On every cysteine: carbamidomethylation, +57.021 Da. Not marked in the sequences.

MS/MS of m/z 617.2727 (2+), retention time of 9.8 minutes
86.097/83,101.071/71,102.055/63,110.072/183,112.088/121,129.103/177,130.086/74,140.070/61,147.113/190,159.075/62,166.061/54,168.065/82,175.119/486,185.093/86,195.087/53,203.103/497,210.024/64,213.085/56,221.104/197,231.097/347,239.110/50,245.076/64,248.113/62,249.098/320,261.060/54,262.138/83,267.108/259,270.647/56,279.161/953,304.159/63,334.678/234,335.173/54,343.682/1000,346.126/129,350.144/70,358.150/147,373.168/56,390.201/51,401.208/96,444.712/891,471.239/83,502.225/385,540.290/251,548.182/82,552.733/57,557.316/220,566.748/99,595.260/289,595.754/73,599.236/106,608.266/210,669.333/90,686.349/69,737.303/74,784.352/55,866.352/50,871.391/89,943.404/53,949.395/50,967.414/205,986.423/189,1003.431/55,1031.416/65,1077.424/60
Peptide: TEDSDEPRER [99%]
Mods: none | Precursor mass error: +3.2 ppm | Share of listed intensity explained: 54% | Backbone bonds with an ion: 7 of 9 | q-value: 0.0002 | Source protein: Phospholipid/glycerol acyltransferase domain-containing protein (acl-14, A0A486WXW2) | Protein positions: 254-263 | Taxon: Caenorhabditis elegans | Measured neutral mass: 1232.531 Da
What each peak is:
102.055,Imm-E
112.088,Imm-R-NH3
175.119,y1
203.103,a2
213.085,b2-H2O
231.097,b2
245.076,int(ED)
304.159,y2
334.678,y5-H2O++
335.173,y5-NH3++
343.682,y5++
346.126,b3
444.712,y7++
502.225,y8++
540.290,y4-NH3
548.182,b5
557.316,y4
566.748,y9++
608.266,precursor-H2O++
669.333,y5-NH3
686.349,y5
784.352,y6-NH3
871.391,y7-NH3
986.423,y8-NH3
1003.431,y8

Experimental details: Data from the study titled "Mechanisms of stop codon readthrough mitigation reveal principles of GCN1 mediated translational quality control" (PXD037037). The study's record names Caenorhabditis elegans and Homo sapiens. The digest was prepared with trypsin. Instrument and fragmentation method: Q Exactive HF, HCD.